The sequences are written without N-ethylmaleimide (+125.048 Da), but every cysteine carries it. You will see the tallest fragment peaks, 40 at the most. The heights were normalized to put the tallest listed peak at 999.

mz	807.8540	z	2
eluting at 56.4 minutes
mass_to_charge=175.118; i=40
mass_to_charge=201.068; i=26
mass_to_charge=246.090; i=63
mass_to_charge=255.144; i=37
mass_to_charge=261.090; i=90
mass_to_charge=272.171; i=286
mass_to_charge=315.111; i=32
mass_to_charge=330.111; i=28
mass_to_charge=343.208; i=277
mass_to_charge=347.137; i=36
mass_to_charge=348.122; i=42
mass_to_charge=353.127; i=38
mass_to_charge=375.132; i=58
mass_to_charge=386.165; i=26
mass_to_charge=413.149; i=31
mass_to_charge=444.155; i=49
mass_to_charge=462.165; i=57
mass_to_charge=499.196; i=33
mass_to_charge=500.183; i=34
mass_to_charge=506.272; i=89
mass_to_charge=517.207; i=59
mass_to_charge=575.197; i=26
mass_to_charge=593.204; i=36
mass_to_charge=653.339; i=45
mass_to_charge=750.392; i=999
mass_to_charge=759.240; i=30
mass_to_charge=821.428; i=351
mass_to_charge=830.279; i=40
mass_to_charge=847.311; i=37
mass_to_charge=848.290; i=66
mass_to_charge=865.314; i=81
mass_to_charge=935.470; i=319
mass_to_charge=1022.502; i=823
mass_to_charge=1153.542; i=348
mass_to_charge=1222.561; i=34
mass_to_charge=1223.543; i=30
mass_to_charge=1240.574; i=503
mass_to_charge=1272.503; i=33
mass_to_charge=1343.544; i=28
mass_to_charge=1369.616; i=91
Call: GGMESMSNAPFYAPR (0.99)
Chemical formula: C69H103N19O22S2
Calculated mass: 1613.6966 Da
Share of listed intensity explained: 93%
Backbone bonds with an ion: 12 of 14
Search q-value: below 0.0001
Cleavage: one end was not made by the enzyme
Residues the ladder does not order: G1-M3
Fragment matches: y6 (750.39) | y9 (1022.50) | y11 (1240.57) | y7 (821.43) | y10 (1153.54) | y8 (935.47) | y2 (272.17) | y3 (343.21) | y12 (1369.62) | int ME (261.09) | y4 (506.27) | b9 (865.31) | b9-NH3 (848.29) | b3 (246.09) | b4 (375.13) | b5 (462.17) | b5-H2O (444.16) | y5 (653.34) | int MES (348.12) | y1 (175.12) | y2-NH3 (255.14) | b9-H2O (847.31) | b6 (593.20) | a4 (347.14) | y11-H2O (1222.56) | b12 (1272.50) | y11-NH3 (1223.54) | int MES-H2O (330.11) | b13 (1343.54) | b6-H2O (575.20)

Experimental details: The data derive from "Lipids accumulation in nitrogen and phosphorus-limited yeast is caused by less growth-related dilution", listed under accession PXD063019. Species listed for the study: Yarrowia lipolytica and Rhodotorula toruloides. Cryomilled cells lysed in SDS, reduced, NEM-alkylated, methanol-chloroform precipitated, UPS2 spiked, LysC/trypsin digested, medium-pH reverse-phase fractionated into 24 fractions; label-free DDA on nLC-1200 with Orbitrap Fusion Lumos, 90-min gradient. Sample details: strain: IFO0880; material: cells; method: label-free data-dependent acquisition, Orbitrap Fusion Lumos. Digest: trypsin. The peptide ions were fragmented by HCD.